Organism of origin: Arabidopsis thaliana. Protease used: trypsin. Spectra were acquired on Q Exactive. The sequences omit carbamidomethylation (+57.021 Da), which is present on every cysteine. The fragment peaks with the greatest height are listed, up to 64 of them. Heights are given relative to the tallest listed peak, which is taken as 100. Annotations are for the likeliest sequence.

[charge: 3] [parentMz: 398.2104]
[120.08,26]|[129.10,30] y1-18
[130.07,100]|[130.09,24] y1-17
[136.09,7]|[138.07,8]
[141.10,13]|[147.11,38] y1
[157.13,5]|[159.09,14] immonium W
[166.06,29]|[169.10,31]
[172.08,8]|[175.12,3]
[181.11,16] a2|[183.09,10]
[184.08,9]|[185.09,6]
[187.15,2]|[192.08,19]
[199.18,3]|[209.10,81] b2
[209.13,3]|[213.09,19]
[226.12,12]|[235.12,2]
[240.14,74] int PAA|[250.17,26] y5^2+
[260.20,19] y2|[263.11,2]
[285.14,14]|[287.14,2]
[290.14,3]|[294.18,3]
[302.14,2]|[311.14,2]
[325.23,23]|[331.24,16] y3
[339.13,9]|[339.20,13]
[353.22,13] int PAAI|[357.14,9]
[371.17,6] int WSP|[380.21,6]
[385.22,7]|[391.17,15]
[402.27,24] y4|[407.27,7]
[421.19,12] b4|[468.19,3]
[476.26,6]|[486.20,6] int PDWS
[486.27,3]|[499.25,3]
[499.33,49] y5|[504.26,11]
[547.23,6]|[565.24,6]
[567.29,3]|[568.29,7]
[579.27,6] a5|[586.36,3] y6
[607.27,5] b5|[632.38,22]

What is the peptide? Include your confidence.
{"AHPDWSPAAIK": "confident, 99%"}

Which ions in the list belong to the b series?
b2, b4 and b5.